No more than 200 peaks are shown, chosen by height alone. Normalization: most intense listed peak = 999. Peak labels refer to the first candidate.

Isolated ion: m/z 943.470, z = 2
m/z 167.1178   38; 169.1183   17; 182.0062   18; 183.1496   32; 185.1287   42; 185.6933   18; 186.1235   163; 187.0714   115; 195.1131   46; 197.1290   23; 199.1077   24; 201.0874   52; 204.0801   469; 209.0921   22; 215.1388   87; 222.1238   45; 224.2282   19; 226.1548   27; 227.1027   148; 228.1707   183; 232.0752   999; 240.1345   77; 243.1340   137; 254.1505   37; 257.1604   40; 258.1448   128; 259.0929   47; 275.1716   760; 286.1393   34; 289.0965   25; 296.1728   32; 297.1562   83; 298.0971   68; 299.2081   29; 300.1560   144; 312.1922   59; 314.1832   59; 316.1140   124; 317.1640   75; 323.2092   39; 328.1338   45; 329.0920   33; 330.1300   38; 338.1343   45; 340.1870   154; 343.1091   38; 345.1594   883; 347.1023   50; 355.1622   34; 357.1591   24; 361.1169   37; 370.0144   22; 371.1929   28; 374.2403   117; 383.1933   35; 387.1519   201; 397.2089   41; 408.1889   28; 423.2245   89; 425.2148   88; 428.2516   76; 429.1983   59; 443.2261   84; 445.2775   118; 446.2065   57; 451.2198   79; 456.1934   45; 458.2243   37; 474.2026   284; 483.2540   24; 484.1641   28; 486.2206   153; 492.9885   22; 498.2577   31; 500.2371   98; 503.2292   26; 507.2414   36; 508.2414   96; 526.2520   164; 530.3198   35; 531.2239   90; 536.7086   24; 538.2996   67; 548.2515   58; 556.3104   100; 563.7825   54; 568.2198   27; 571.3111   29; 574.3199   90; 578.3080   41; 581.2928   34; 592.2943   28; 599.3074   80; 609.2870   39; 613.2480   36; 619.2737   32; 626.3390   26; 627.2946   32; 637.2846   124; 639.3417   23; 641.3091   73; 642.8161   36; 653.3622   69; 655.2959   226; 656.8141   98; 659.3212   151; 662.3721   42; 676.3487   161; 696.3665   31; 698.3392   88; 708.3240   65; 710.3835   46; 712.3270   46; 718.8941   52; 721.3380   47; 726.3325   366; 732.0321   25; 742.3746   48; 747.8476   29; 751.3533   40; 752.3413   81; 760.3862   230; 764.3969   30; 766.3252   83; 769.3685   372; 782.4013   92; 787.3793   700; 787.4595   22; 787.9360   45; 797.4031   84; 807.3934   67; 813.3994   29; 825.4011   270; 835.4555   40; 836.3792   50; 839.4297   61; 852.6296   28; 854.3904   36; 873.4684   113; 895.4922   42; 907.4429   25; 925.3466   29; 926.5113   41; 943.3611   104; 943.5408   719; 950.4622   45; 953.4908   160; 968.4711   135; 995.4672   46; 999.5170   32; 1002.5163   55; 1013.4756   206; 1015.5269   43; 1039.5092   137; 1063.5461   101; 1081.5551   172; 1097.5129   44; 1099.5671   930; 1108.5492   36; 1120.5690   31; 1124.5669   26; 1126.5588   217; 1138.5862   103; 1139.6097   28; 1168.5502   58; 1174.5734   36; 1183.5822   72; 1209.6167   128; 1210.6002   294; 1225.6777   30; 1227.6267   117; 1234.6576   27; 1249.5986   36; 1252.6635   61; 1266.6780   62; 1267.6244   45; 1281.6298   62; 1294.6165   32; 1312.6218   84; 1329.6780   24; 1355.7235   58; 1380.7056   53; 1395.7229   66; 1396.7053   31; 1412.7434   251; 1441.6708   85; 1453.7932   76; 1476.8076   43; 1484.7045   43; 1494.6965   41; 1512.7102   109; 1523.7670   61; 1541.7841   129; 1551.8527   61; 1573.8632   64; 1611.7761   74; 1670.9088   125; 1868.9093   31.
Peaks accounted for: 185.13 -> internal AL; 186.12 -> internal GK; 187.07 -> internal EG; 199.11 -> internal PE-CO; 201.09 -> internal EA; 204.08 -> a2; 209.09 -> internal PE-H2O; 215.14 -> internal LE-CO; 227.10 -> internal PE; 228.17 -> internal VK; 232.08 -> b2; 243.13 -> internal LE; 257.16 -> y2-H2O; 258.14 -> y2-NH3; 259.09 -> internal EE; 275.17 -> y2; 299.21 -> internal AVK; 300.16 -> internal LEG; 314.18 -> internal GKQ; 316.11 -> internal GEE; 317.16 -> a3; 330.13 -> internal EEA; 340.19 -> internal PEI; 345.16 -> b3; 355.16 -> internal QPE; 371.19 -> internal ALEG; 374.24 -> y3; 387.15 -> internal GEEA; 397.21 -> internal PEIG; 428.25 -> y4-NH3; 429.20 -> internal EIGE; 443.23 -> internal EGKQ; 445.28 -> y4; 446.21 -> a4; 456.19 -> b4-H2O; 474.20 -> b4; 483.25 -> internal KQPE; 503.23 -> a5; 507.24 -> b9^2+; 526.25 -> internal PEIGE; 531.22 -> b5; 556.31 -> y5-H2O; 563.78 -> b10^2+; 574.32 -> y5; 592.29 -> b11^2+; 641.31 -> b6-H2O; 655.30 -> internal PEIGEE; 656.81 -> b12^2+; 659.32 -> b6; 712.33 -> b13-H2O^2+; 721.34 -> b13^2+; 742.37 -> y7-H2O; 747.85 -> b14-H2O^2+; 760.39 -> y7; 769.37 -> b7-H2O; 787.38 -> b7; 873.47 -> y8; 995.47 -> b9-H2O; 1002.52 -> y9; 1013.48 -> b9; 1081.56 -> y10-H2O; 1099.57 -> y10; 1108.55 -> b10-H2O; 1126.56 -> b10; 1183.58 -> b11; 1209.62 -> y11-H2O; 1210.60 -> y11-NH3; 1227.63 -> y11; 1294.62 -> b12-H2O; 1312.62 -> b12; 1355.72 -> y12; 1395.72 -> y13-NH3; 1412.74 -> y13; 1441.67 -> b13; 1484.70 -> a14; 1494.70 -> b14-H2O; 1512.71 -> b14; 1523.77 -> y14-H2O; 1541.78 -> y14; 1611.78 -> b15
Plausible peptides: {"C[Carbamidomethyl]ALEGKQPEIGEEAVKQ": "near certain"}
PTMs: carbamidomethylation on C1
Formula: C79H132N22O29S
Theoretical neutral mass: 1884.9251 Da
Bonds covered: 14 of 16
Order not fixed by the main ion series: C1-A2, K16-Q17

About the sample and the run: The origin of the sample is Caenorhabditis elegans. Sample details: strain: syp-4::ha(ie29); gfp::cosa-1(meIs8); genotype: HA-tagged SYP-4, GFP-tagged COSA-1; material: meiotic nuclei from germline; time: young adult (48 hours after L1); medium: peptone-enriched nematode growth medium with E. coli OP50; treatment: bait: anti-HA antibody (SYP-4::HA); extract: anti-HA immunoprecipitation, in-gel digestion. The digest was prepared with chymotrypsin.